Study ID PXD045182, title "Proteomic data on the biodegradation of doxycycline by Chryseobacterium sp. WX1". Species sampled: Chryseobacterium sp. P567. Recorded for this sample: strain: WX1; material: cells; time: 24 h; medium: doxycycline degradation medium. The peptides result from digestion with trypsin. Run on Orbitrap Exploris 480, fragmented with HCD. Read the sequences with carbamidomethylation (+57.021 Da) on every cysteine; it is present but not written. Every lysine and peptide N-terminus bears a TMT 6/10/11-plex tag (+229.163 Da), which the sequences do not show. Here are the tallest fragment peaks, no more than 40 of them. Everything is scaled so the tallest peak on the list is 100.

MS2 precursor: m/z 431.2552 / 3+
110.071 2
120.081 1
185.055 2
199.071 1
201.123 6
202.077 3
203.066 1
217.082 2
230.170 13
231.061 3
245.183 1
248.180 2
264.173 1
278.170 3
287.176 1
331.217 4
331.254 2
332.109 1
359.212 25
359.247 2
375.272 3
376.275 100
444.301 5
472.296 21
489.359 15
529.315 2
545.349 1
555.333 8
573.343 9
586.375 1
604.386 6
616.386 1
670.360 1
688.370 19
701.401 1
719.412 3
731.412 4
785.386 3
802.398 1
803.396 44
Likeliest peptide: ELTDDIK
Confidence in the match: confident
PTMs: only the fixed ones
Formula: C51[13C]8H100N10[15N]2O19
Calculated monoisotopic mass: 1290.7437 Da
Precursor mass error: +0.1 ppm
Bond coverage: 6 of 6
Peak labels: [(376.28, "y1"), (489.36, "y2"), (245.18, "y2++"), (604.39, "y3"), (719.41, "y4"), (359.21, "b1"), (472.30, "b2"), (573.34, "b3"), (688.37, "b4"), (803.40, "b5"), (359.25, "y1-NH3"), (586.38, "y3-H2O"), (701.40, "y4-H2O"), (555.33, "b3-H2O"), (670.36, "b4-H2O"), (785.39, "b5-H2O"), (331.22, "a1"), (444.30, "a2"), (545.35, "a3"), (199.07, "internal-TD-H2O"), (203.07, "internal-DD-CO"), (217.08, "internal-TD"), (231.06, "internal-DD"), (332.11, "internal-TDD"), (230.17, "cleaved tag")]